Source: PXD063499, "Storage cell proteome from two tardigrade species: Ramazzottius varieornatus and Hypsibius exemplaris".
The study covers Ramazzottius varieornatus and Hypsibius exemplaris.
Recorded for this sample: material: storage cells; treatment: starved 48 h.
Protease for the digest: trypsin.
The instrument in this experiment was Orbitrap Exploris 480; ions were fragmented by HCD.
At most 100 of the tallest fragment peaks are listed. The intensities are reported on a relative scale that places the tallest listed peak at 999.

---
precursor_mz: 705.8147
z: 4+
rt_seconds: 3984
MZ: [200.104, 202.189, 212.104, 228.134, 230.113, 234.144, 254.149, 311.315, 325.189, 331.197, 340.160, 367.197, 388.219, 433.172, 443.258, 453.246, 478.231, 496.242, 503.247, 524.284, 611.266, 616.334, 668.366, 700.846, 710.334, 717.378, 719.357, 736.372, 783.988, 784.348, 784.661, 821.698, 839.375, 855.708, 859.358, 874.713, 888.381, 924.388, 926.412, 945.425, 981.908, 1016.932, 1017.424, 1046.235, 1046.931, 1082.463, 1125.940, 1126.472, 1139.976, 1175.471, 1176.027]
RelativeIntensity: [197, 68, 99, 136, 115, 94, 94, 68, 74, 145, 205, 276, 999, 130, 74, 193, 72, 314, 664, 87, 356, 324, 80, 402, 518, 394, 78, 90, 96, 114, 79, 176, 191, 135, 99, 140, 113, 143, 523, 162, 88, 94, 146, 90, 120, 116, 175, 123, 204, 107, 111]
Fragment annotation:
200.104  b3
212.104  AGT-H2O internal
230.113  AGT internal
340.160  b5-H2O
367.197  y3
433.172  CTID internal
453.246  b6-H2O
478.231  y4-H2O
496.242  y4
524.284  b7-H2O
611.266  y5
710.334  y6
783.988  y22 3+
821.698  y23 3+
839.375  y7
926.412  y8
1139.976  y21 2+
Suggested sequence: AGAGTLACTIDGPSKVSM[Oxidation]DCSEVDEGYK (0.85)
Modifications: oxidation on M18
Chemical formula: C115H186N30O46S3
Precursor mass error: -0.1 ppm
Bonds covered: 10 of 27
Source protein: Calponin-homology (CH) domain-containing protein (RvY_05566-1, A0A1D1UVH0)
Residues: 2076-2103
Taxon: Ramazzottius varieornatus
Precursor neutral mass: 2819.230 Da